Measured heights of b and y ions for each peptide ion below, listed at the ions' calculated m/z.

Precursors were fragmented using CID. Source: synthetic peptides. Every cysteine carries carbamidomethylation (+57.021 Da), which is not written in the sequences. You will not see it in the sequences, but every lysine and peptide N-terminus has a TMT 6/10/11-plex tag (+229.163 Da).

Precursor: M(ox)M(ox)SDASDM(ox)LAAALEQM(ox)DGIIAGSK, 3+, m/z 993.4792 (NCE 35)
1842.81   3 [b_15]
1833.00   2 [y_16]
1719.91   1 [y_15]
1714.75   13 [b_14]
1585.71   22 [b_13]
1577.84   3 [y_13]
1506.80   7 [y_12]
1472.63   28 [b_12]
1401.59   34 [b_11]
1393.72   11 [y_11]
1330.55   38 [b_10]
1264.68   12 [y_10]
1259.52   18 [b_9]
1228.10   3 [y_22++]
1146.43   9 [b_8]
1136.62   14 [y_9]
1127.07   2 [y_20++]
1091.55   2 [y_19++]
1048.03   2 [y_18++]
999.40   2 [b_7]
917.00   14 [y_16++]
884.37   8 [b_6]
874.56   26 [y_7]
860.46   4 [y_15++]
824.94   8 [y_14++]
817.53   6 [y_6]
797.34   11 [b_5]
789.42   9 [y_13++]
753.91   8 [y_12++]
726.30   10 [b_4]
704.45   82 [y_5]
697.36   4 [y_11++]
632.84   6 [y_10++]
611.27   3 [b_3]
591.37   100 [y_4]
568.81   8 [y_9++]
524.24   2 [b_2]
520.33   71 [y_3]
463.31   16 [y_2]
377.21   4 [b_1]
376.28   29 [y_1]

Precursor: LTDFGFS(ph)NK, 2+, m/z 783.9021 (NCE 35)
1224.55   4 [y_8]
1191.53   2 [b_8]
1123.50   4 [y_7]
1008.48   43 [y_6]
910.49   52 [b_6]
861.41   8 [y_5]
804.39   2 [y_4]
763.42   29 [b_5]
706.40   37 [b_4]
657.32   10 [y_3]
612.78   4 [y_8++]
562.25   3 [y_7++]
559.33   100 [b_3]
504.74   2 [y_6++]
490.32   38 [y_2]
444.30   5 [b_2]
402.70   4 [y_4++]
376.28   22 [y_1]
343.25   10 [b_1]

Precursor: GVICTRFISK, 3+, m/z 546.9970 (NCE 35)
760.42   12 [b_5]
723.46   65 [y_4]
676.90   19 [y_9++]
659.37   27 [b_4]
632.36   15 [b_9++]
627.37   31 [y_8++]
588.84   12 [b_8++]
576.39   46 [y_3]
570.82   8 [y_7++]
532.30   77 [b_7++]
499.34   46 [b_3]
490.81   15 [y_6++]
463.31   100 [y_2]
458.77   69 [b_6++]
440.28   8 [y_5++]
386.26   23 [b_2]
376.28   42 [y_1]
287.19   8 [b_1]

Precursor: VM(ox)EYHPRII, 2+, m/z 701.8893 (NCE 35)
1074.54   26 [y_8]
1002.49   2 [b_6]
927.50   16 [y_7]
905.44   66 [b_5]
798.46   100 [y_6]
768.38   18 [b_4]
636.34   28 [b_8++]
635.40   30 [y_5]
605.32   61 [b_3]
579.80   58 [b_7++]
537.77   4 [y_8++]
501.75   3 [b_6++]
498.34   82 [y_4]
476.27   7 [b_2]
464.26   2 [y_7++]
453.22   5 [b_5++]
401.29   4 [y_3]
399.73   1 [y_6++]
329.24   33 [b_1]

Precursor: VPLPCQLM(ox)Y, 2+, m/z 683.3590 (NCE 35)
1037.60   46 [b_7]
924.52   8 [b_6]
827.34   94 [y_6]
796.46   4 [b_5]
570.26   3 [y_4]
539.38   100 [b_3]
442.20   4 [y_3]
329.24   30 [b_1]

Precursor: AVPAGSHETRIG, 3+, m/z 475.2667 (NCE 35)
1024.52   3 [y_10]
927.46   3 [y_9]
856.43   6 [y_8]
799.41   5 [y_7]
712.42   79 [b_6]
674.88   3 [b_11++]
625.39   39 [b_5]
618.34   5 [b_10++]
575.31   100 [y_5]
568.37   22 [b_4]
562.30   10 [y_11++]
540.29   11 [b_9++]
512.76   21 [y_10++]
497.33   2 [b_3]
489.76   36 [b_8++]
464.24   19 [y_9++]
446.27   70 [y_4]
428.72   33 [y_8++]
425.24   22 [b_7++]
400.28   79 [b_2]
345.22   7 [y_3]
301.21   12 [b_1]
189.12   2 [y_2]
173.12   3 [y_3++]

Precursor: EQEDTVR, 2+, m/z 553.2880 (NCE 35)
931.46   18 [b_6]
832.39   18 [b_5]
747.36   9 [y_6]
731.34   100 [b_4]
619.30   3 [y_5]
616.31   17 [b_3]
490.26   14 [y_4]
487.27   6 [b_2]
375.24   73 [y_3]
359.21   9 [b_1]
274.19   2 [y_2]
175.12   12 [y_1]